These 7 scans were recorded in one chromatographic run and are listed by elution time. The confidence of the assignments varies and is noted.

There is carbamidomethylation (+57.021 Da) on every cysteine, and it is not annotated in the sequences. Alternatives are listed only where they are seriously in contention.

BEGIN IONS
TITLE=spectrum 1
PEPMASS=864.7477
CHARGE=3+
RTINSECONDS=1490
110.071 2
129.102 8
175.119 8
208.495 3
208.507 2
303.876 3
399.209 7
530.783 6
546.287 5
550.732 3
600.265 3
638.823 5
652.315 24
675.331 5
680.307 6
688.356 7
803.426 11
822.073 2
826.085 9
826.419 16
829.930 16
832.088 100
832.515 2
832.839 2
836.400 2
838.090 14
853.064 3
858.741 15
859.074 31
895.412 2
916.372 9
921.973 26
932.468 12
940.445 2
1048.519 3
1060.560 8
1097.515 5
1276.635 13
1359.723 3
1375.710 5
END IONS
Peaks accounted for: 175.119 = y1; 399.209 = b5; 530.783 = y8++; 546.287 = y4; 550.732 = b12-H2O++; 600.265 = b13-H2O++; 638.823 = y10++; 652.315 = b8-H3PO4; 675.331 = y5; 688.356 = y11++; 803.426 = y6; 829.930 = y14++; 832.088 = parent-H3PO4+++; 836.400 = b10-H3PO4; 858.741 = parent-H2O+++; 859.074 = parent-NH3+++; 895.412 = b18++; 916.372 = b10-H2O; 921.973 = y16++; 932.468 = y7; 1048.519 = y19-H3PO4++; 1060.560 = y8; 1097.515 = y19++; 1276.635 = y10; 1375.710 = y11
Best candidate: AGGGRPSS[+79.9663]PSPSVVSEKEKEELER
How sure: fair
Other candidates: AGGGRPS[+79.9663]SPSPSVVSEKEKEELER (speculative)
The fragments leave the site open.
From protein: Calcium-dependent secretion activator 1 (CADPS, Q9ULU8)
Measured neutral mass: 2591.221 Da

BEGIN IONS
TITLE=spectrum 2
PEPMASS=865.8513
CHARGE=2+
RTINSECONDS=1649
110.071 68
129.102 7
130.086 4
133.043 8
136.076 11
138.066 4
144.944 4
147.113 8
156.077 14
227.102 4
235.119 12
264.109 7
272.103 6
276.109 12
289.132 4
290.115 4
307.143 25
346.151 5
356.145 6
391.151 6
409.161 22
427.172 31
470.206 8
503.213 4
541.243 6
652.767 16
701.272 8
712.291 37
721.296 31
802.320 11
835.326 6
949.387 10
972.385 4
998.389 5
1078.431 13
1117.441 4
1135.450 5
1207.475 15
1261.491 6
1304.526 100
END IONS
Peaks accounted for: 110.071 = imm. H; 129.102 = y1-H2O; 130.086 = y1-NH3; 133.043 = imm. C(cam); 136.076 = imm. Y; 147.113 = y1; 227.102 = PE internal; 235.119 = HP internal; 272.103 = b2-H2O; 289.132 = y2-H2O; 290.115 = b2; 307.143 = y2; 356.145 = PEE internal; 409.161 = b3-H2O; 427.172 = b3; 470.206 = y3; 503.213 = PEEF internal; 541.243 = y4; 652.767 = y10++; 701.272 = y5; 712.291 = y11-H2O++; 721.296 = y11++; 802.320 = y6; 949.387 = y7; 1078.431 = y8; 1207.475 = y9; 1261.491 = b10; 1304.526 = y10
Best candidate: SW[+15.9949]HPEEFTCAYCK
How sure: fair
Measured neutral mass: 1729.688 Da

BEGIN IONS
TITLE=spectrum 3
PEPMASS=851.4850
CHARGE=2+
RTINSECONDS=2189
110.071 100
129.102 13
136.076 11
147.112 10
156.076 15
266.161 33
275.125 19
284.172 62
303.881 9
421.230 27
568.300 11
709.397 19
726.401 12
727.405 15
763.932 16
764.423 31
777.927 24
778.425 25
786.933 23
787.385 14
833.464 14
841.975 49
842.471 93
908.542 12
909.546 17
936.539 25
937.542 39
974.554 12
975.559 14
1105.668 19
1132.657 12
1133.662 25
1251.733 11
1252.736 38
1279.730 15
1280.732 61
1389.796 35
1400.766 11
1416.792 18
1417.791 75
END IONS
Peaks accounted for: 110.071 = imm. H; 129.102 = y1-H2O; 147.112 = y1; 266.161 = y2-H2O; 284.172 = y2; 421.230 = y3; 568.300 = y4; 726.401 = b6; 727.405 = b6 isotope; 764.423 = y6; 908.542 = a8; 909.546 = a8 isotope; 936.539 = b8; 937.542 = b8 isotope; 974.554 = y8; 975.559 = y8 isotope; 1132.657 = b10; 1133.662 = b10 isotope; 1251.733 = a11; 1252.736 = a11 isotope; 1279.730 = b11; 1280.732 = b11 isotope; 1416.792 = b12; 1417.791 = b12 isotope
Best candidate: QRVWGVPIPVFHHK at M+2
How sure: good
Modified residues: none
Chemical formula: C82H122N24O16
Calculated monoisotopic mass: 1698.9471 Da
Explained intensity: 64%
Bond coverage: 6 of 13
From protein: Isoleucine--tRNA ligase, mitochondrial (IARS2, Q9NSE4)
Measured neutral mass: 1700.955 Da (M+2 peak)
Residues whose order the peaks leave open: Q1-V6, P7-I8, P9-V10

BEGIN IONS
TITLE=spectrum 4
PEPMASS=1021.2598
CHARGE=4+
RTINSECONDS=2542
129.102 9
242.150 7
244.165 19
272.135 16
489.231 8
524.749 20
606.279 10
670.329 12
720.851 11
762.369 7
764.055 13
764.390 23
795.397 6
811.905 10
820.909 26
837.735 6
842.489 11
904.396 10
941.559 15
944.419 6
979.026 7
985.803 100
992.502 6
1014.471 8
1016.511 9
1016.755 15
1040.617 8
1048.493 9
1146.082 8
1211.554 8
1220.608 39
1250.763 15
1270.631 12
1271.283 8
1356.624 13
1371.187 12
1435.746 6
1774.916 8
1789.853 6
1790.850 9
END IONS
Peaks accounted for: 129.102 = y1-H2O; 244.165 = y2; 272.135 = b2; 489.231 = b10++; 524.749 = b11++; 606.279 = b12++; 670.329 = b13++; 720.851 = b14++; 762.369 = b15-H2O++; 811.905 = b16-H2O++; 820.909 = b16++; 842.489 = y7; 941.559 = y8; 1016.511 = parent-NH3++++; 1016.755 = parent-NH3++++ isotope; 1048.493 = b11; 1211.554 = b12; 1220.608 = y21++; 1250.763 = y11; 1371.187 = y24++; 1774.916 = y15
Best candidate: RDPAGHSQAGAYKTTVPCVTHAGFCCPLVVTMRPIPK at M+2
How sure: good
Modified residues: only the fixed ones
Chemical formula: C177H283N53O50S4
Calculated monoisotopic mass: 4079.0114 Da
Explained intensity: 53%
Bond coverage: 12 of 36
Measured neutral mass: 4081.010 Da (M+2 peak)
Residues whose order the peaks leave open: R1-D2, P3-G10, T15-V16, P17-A22, G23-C26, P27-V29, T31-I35, P36-K37

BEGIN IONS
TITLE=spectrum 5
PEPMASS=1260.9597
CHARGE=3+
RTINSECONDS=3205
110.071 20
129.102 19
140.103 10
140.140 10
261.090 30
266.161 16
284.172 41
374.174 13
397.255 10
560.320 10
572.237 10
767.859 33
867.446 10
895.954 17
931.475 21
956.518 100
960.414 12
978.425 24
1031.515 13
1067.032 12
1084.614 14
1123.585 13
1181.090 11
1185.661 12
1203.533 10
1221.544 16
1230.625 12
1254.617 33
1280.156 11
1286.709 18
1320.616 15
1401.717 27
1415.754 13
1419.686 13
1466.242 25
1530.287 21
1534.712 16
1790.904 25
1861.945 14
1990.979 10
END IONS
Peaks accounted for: 110.071 = imm. H; 129.102 = y1-H2O; 261.090 = b2; 266.161 = y2-H2O; 284.172 = y2; 374.174 = b3; 397.255 = y3; 560.320 = y4; 572.237 = b5-H2O; 767.859 = b14++; 867.446 = y15++; 895.954 = y16++; 931.475 = y17++; 956.518 = y8; 960.414 = b8-H2O; 978.425 = b8; 1031.515 = y19++; 1067.032 = y20++; 1084.614 = y9; 1123.585 = y21++; 1181.090 = y22++; 1185.661 = y10; 1203.533 = b11-H2O; 1221.544 = b11; 1230.625 = y23++; 1254.617 = parent-H2O+++; 1280.156 = y24++; 1286.709 = y11; 1320.616 = b12; 1401.717 = y27++; 1415.754 = y12; 1419.686 = b13; 1466.242 = y28++; 1530.287 = y29++; 1534.712 = b14; 1790.904 = y16; 1861.945 = y17; 1990.979 = y18
Best candidate: EMIESMKEGSVVVDLAAEAGGNFETTKPGELYIHK at M+1
How sure: firm
Modified residues: none
Chemical formula: C165H263N41O56S2
Calculated monoisotopic mass: 3778.8434 Da
Explained intensity: 97%
Bond coverage: 23 of 34
From protein: NAD(P) transhydrogenase, mitochondrial (NNT, Q13423)
Measured neutral mass: 3779.857 Da (M+1 peak)
Residues whose order the peaks leave open: E1-M2, E4-M6, G9-V11, G21-F23, P28-L31, H34-K35

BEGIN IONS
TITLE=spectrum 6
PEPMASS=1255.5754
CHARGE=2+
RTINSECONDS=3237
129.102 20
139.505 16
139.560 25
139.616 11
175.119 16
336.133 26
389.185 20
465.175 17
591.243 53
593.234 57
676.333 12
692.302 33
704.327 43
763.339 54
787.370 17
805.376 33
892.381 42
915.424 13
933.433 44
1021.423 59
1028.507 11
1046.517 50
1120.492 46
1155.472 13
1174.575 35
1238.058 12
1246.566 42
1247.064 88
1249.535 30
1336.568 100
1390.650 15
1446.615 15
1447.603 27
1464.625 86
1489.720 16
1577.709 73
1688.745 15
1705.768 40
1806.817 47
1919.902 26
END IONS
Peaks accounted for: 175.119 = y1; 389.185 = b3; 591.243 = b5; 593.234 = y4; 676.333 = a6; 692.302 = y5; 704.327 = b6; 763.339 = y6; 787.370 = b7-H2O; 805.376 = b7; 892.381 = y7; 915.424 = b8-H2O; 933.433 = b8; 1021.423 = y8; 1028.507 = b9-H2O; 1046.517 = b9; 1120.492 = y9; 1174.575 = b10; 1246.566 = parent-H2O++; 1247.064 = parent-NH3++; 1249.535 = y10; 1336.568 = y11; 1390.650 = b12; 1446.615 = y12-H2O; 1447.603 = y12-NH3; 1464.625 = y12; 1489.720 = b13; 1577.709 = y13; 1688.745 = y14-NH3; 1705.768 = y14; 1806.817 = y15; 1919.902 = y16
Best candidate: KMESDLTQLQSEVEEAVQ[+0.9840]ECR
How sure: fair
Measured neutral mass: 2509.136 Da

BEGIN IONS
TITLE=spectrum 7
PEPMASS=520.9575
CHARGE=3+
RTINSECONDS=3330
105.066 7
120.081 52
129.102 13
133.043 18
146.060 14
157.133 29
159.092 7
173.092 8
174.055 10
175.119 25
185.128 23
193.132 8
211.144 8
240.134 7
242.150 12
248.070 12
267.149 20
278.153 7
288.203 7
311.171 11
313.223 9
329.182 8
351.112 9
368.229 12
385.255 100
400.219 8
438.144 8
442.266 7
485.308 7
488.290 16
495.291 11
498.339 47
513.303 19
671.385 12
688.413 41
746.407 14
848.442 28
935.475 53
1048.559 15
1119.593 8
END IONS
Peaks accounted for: 133.043 = imm. C(cam); 157.133 = a2; 159.092 = imm. W; 173.092 = TA internal; 175.119 = y1; 185.128 = b2; 193.132 = y3++; 211.144 = LP internal; 242.150 = b3; 248.070 = SC internal; 288.203 = y2; 329.182 = AGVT internal; 351.112 = CW[+3.9949] internal; 368.229 = y3-NH3; 385.255 = y3; 438.144 = SCW[+3.9949] internal; 442.266 = b5; 485.308 = a6; 495.291 = b6-H2O; 498.339 = y4; 513.303 = b6; 671.385 = y5-NH3; 688.413 = y5; 848.442 = y6; 935.475 = y7; 1048.559 = y8; 1119.593 = y9
Best candidate: LAGVTALSCW[+3.9949]LPLR
How sure: good
Modified residues: oxidation to kynurenine on W10
Chemical formula: C70H117N19O19S
Calculated monoisotopic mass: 1559.8494 Da
Precursor error: +0.8 ppm
Explained intensity: 74%
Bond coverage: 11 of 13
From protein: Acyl-protein thioesterase 1 (LYPLA1, O75608)
Measured neutral mass: 1559.851 Da
Residues whose order the peaks leave open: L1-A2, V4-T5

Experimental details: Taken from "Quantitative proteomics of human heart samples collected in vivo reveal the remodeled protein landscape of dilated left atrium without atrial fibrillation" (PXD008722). The material is from Homo sapiens. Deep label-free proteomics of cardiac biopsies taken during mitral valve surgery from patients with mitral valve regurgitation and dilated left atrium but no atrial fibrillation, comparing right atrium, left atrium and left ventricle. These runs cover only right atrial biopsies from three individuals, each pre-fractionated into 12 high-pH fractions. Conditions of this sample: material: right atrium biopsy; clinical group: mitral valve regurgitation; fraction: 7. Proteins were cut into peptides with trypsin. For these measurements the instrument was Q Exactive and fragmentation was done by HCD.